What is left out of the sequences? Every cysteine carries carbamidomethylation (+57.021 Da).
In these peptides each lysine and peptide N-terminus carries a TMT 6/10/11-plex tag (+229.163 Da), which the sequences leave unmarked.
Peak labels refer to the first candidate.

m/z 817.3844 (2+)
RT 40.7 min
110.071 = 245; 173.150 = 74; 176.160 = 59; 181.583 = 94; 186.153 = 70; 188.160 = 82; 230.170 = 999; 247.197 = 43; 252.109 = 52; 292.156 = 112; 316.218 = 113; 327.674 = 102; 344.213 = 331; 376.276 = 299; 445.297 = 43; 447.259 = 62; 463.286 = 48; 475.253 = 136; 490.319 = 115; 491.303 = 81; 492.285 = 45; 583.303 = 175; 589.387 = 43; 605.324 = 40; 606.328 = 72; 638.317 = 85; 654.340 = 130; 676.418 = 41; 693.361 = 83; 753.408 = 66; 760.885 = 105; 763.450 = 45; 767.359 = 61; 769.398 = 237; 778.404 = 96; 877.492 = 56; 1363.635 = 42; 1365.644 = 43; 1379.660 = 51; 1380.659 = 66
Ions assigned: intact tag 230.17, a1 316.22, b1 344.21, y1 376.28, y2-98 445.30, a2 463.29, b3 605.32
Ranking: {"NFNNENES(+79.97)K": 0.99}
Mods: phosphorylation on S8 | Chemical formula: C60[13C]8H107N16[15N]2O26P | Monoisotopic mass: 1632.7551 Da | Mass error: -0.5 ppm | Explained intensity: 39% | Cleavages seen: 3 of 8 | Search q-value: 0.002 | From protein: THO complex subunit 2, putative (PF3D7_1249800, Q8I4T6) | Protein's organism: Plasmodium falciparum | Residues whose order the peaks leave open: F2-N3, N4-S8
Probably mixed in: NMYENNGDNNHNISDDK [z=3] - b2 475.25, y2 491.30, y3 606.33, b3 638.32, y4 693.36, b4 767.36

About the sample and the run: The sample was taken from Plasmodium falciparum 3D7. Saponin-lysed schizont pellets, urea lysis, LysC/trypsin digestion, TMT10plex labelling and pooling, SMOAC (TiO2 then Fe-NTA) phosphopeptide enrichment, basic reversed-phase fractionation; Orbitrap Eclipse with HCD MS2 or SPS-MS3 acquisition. The sample: strain: 3D7 DiCre PP7-HA:loxP; material: schizonts (saponin-lysed parasite pellet); medium: RPMI 1640 with Albumax II in human erythrocytes; extract: SMOAC phosphopeptide enrichment, basic reversed-phase fractionation; tmt channels: vehicle (DMSO) vs rapamycin-induced PP7 disruption, 5 each; fraction: fraction 4. Proteins were subjected to digestion with trypsin. For these measurements the instrument was Orbitrap Eclipse and fragmentation was done by HCD.